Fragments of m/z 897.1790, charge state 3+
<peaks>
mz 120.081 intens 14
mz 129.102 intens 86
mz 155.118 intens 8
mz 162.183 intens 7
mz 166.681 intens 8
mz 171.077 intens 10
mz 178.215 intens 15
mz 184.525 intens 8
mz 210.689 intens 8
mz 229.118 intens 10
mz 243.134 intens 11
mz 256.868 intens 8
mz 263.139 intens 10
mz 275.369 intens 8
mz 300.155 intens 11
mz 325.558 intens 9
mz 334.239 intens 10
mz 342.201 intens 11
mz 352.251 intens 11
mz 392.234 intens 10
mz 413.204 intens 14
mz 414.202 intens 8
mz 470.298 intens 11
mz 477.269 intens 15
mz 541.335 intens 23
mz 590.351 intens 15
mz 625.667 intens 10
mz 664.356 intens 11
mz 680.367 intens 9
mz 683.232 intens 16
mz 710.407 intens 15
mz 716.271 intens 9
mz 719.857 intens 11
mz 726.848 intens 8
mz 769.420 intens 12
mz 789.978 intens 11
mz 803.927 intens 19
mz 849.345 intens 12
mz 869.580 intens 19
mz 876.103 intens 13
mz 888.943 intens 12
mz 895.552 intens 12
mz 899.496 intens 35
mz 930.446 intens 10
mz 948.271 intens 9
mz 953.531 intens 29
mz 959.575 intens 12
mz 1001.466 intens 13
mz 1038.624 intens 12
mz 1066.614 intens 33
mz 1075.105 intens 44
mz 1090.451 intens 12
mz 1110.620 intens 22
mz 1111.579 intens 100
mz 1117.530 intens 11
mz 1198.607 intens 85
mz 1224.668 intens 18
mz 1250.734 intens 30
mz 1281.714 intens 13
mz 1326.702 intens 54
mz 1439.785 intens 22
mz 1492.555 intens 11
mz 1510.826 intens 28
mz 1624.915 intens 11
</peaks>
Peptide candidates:
  KLEVAPISDIIAIKSPDTFVRTIY (confidence 0.90)
Modifications: none | Formula: C125H205N29O36 | Mass error: +1.8 ppm | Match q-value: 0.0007 | Protein match: Electron transfer flavoprotein subunit alpha, mitochondrial (ETFA, P13804) | Position in protein: 126-149 | Species: Homo sapiens | Measured neutral mass: 2688.515 Da | Stretches of unproven order: K1-L2, E3-V4, P6-D9, P16-D17, T18-Y24
Peak labels: 1111.579 (y9); 1198.607 (y10); 1326.702 (y11); 1075.105 (y19++); 899.496 (y7); 1066.614 (b10); 1250.734 (b12); 953.531 (b9); 1510.826 (y13); 541.335 (b5); 1110.620 (y20++); 1439.785 (y12); 1224.668 (y22++); 590.351 (b11++); 477.269 (b9++); 120.081 (immonium F); 413.204 (internal PISD); 1038.624 (a10); 243.134 (internal LE); 342.201 (internal LEV); 789.978 (b15++); 470.298 (b4); 300.155 (internal EVA); 229.118 (internal EV)

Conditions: Taxonomy: Homo sapiens. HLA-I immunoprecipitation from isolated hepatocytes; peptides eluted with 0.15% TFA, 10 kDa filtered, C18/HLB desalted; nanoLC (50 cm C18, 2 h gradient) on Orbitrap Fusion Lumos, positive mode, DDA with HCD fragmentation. Protease digestion: not performed. Setup: Orbitrap Fusion Lumos, HCD.